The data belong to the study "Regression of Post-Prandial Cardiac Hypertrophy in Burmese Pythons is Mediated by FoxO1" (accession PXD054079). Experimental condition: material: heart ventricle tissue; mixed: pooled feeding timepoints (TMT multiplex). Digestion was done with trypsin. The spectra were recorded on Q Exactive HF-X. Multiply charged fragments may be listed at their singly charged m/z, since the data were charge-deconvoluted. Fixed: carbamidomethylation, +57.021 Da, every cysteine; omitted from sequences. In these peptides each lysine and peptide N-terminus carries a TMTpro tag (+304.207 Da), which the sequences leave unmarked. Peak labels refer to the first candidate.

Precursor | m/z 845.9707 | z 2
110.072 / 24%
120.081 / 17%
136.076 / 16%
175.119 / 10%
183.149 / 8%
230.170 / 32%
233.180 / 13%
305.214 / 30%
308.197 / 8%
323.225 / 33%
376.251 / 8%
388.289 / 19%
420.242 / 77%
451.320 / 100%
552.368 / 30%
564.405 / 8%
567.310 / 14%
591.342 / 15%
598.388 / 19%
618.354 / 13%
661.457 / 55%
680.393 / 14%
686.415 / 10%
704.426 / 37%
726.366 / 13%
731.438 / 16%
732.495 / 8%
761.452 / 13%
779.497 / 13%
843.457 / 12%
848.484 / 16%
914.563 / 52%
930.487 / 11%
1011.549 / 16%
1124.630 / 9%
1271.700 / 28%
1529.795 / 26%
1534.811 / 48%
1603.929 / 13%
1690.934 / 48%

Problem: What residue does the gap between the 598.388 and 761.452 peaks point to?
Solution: gap=163.064; residue=tyrosine (Y); residue mass=163.063

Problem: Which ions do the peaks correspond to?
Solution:
ion	m/z
y1 +K	451.320
y2 +F	598.388
y3 +Y	761.452
y4 +S	848.484
y5 +Y	1011.549
y6 +L	1124.630
y7 +F	1271.700
b1 +N[Deamidated]	420.242
b2 +F	567.310
b3 +L	680.393
b4 +Y	843.457
b5 +S	930.487
parent	1690.934
imm. F	120.081
imm. Y	136.076
whole tag	305.214

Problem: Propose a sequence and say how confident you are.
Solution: N[Deamidated]FLYSYFK
Conf.: secure
Other contenders: none

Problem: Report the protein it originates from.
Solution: Leukotriene A(4) hydrolase (LTA4H, A0A9F2WK90), residues 425 to 432.

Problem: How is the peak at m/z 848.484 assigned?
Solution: Ion y4 is the peak at m/z 848.484: the last 4 residues (SYFK), charge 1+.

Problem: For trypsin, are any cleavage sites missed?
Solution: None present.

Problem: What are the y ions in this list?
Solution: y1, y2, y3, y4, y5, y6 and y7.